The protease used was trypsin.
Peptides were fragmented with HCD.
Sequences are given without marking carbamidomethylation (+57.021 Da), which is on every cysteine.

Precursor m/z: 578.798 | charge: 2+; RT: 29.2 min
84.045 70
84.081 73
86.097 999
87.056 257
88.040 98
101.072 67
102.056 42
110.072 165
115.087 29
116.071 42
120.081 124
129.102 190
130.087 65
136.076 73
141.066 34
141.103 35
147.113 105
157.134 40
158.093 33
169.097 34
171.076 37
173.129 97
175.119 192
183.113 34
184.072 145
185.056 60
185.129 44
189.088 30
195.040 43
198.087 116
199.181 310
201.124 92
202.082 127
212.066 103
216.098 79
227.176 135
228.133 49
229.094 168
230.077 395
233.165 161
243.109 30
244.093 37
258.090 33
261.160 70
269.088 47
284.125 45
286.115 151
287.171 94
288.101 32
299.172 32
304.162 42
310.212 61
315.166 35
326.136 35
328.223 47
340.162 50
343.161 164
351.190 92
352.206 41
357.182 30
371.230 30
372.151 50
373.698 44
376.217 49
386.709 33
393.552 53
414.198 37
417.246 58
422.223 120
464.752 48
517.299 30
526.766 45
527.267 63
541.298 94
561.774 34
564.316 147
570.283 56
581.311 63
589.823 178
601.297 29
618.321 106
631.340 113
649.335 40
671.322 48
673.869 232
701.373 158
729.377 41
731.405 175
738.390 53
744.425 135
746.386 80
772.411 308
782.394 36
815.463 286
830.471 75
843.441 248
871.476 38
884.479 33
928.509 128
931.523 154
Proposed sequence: NNGVAHFLER (prob. 0.99)
Calculated mass: 1155.5785 Da | Matched intensity: 35% | Bond coverage: 8 of 9
Peak assignments: {"imm(L/I)": 86.097, "y6": 772.411, "a1": 87.056, "y1": 175.119, "b2": 229.094, "imm(H)": 110.072, "y5": 701.373, "b3": 286.115, "y4": 564.316, "y8": 928.509, "imm(F)": 120.081, "b2-NH3": 212.066, "y5++": 351.190, "imm(E-H2O)": 84.045, "y3": 417.246, "precursor-NH3++": 570.283, "int GVA": 228.133, "y8++": 464.752, "b3-NH3": 269.088, "y2": 304.162, "imm(E)": 102.056, "y7": 871.476, "y1-NH3": 158.093, "y6++": 386.709}
Likely co-fragmented peptide: NDIAINEQLK/2 at m/z 579.32, with y1 147.113, b2 230.077, b3 343.161, b4 414.198, y4 517.299, y5 631.340, y6 744.425, y7 815.463